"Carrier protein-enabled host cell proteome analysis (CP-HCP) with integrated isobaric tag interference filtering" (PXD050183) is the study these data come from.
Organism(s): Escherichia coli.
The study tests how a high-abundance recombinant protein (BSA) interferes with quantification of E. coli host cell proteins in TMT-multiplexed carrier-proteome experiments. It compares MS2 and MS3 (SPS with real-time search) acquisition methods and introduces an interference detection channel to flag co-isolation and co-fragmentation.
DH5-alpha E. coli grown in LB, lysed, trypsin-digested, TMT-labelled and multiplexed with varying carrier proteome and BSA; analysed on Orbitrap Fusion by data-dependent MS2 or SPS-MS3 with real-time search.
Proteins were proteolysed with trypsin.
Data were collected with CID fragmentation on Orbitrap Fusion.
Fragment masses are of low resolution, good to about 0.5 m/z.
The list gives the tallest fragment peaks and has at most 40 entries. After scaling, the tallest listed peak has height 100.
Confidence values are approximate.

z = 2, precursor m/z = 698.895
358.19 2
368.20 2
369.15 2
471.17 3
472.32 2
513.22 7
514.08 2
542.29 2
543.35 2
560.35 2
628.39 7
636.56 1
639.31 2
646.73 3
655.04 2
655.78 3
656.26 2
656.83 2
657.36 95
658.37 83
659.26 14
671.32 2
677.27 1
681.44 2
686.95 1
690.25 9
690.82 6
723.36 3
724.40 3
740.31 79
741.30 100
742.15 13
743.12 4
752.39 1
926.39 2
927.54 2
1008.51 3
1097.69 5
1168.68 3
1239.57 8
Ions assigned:
* 657.36 = b5
* 740.31 = y7
* 723.36 = y7-NH3
* 471.17 = b3
* 639.31 = b5-H2O
* 542.29 = b4
* 358.19 = b2
ID: [+229.1629]-AGLADPNRPIGS [firm]
Formula: C57[13C]4H102N17[15N]O19
Calculated mass: 1395.7673 Da
Bond coverage: 4 of 11
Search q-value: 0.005
Organism: Escherichia coli
Cleavage: one end was not made by the enzyme
Stretches of unproven order: A1-G2, P6-S12